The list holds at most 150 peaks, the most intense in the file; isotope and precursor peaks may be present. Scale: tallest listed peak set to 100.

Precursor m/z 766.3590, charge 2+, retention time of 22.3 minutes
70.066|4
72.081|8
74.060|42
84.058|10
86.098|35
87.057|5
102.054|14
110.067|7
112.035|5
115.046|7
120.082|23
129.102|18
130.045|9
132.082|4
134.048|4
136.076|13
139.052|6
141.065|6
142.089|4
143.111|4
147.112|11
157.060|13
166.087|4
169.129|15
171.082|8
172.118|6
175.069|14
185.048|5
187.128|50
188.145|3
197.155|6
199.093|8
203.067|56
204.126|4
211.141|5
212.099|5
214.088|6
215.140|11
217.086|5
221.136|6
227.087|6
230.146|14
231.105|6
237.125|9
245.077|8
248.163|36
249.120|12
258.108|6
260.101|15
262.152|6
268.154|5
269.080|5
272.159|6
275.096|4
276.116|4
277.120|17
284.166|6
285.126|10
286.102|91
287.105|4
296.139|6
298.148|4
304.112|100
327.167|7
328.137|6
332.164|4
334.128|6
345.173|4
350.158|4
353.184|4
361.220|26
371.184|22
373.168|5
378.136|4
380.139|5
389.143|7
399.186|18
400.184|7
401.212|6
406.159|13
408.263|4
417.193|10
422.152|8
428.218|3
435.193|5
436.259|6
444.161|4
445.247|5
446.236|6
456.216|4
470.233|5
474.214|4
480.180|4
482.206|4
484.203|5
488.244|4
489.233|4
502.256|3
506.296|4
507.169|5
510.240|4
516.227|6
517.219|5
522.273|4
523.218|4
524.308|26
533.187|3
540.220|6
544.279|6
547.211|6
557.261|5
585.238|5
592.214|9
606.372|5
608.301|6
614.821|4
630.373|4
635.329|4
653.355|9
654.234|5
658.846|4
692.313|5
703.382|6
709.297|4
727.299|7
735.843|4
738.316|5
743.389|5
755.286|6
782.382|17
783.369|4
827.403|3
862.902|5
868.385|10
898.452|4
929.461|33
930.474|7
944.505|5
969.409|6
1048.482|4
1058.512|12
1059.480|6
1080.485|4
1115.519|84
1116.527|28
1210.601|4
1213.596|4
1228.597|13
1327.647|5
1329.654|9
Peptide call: SDTLGEFEEYITK [0.99]
Mods: none | Elemental formula: C68H102N14O26 | Calculated monoisotopic mass: 1530.7090 Da | Share of listed intensity explained: 55% | Bond coverage: 10 of 12 | Peptide ends: one end was not made by the enzyme | Stretches of unproven order: S1-D2, Y10-I11
Assigned peaks:
147.112  y1 +K
248.163  y2 +T
524.308  y4 +YI
653.355  y5 +E
782.382  y6 +E
929.461  y7 +F
1058.512  y8 +E
1115.519  y9 +G
1228.597  y10 +L
614.821  y10^2+
1329.654  y11 +T
203.067  b2 +SD
304.112  b3 +T
417.193  b4 +L
474.214  b5 +G
129.102  y1-H2O
230.146  y2-H2O
506.296  y4-H2O
635.329  y5-H2O
1210.601  y10-H2O
286.102  b3-H2O
399.186  b4-H2O
456.216  b5-H2O
585.238  b6-H2O
175.069  a2
276.116  a3
215.140  int. TL
249.120  int. EF-CO
272.159  int. TLG
277.120  int. EF
406.159  int. EFE
422.152  int. EEY
74.060  immonium T
86.098  immonium L/I
102.054  immonium E
120.082  immonium F
136.076  immonium Y
287.105  b3-H2O iso1
400.184  b4-H2O iso1
930.474  y7 iso1
1116.527  y9 iso1

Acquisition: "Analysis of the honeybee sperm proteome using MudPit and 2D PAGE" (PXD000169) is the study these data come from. In terms of species, the sample is from Apis mellifera. Semen from mature males pooled, sperm pelleted by repeated centrifugation in Hayes solution; trypsin digestion; MudPIT: strong cation exchange then C18 reverse-phase HPLC on Agilent QTOF; 2D PAGE spots on C18 with Agilent ion trap. The sample: material: sperm; time: adult male, 2-3 weeks after emergence; method: MudPIT, strong cation exchange then C18, Agilent QTOF. enzyme=trypsin.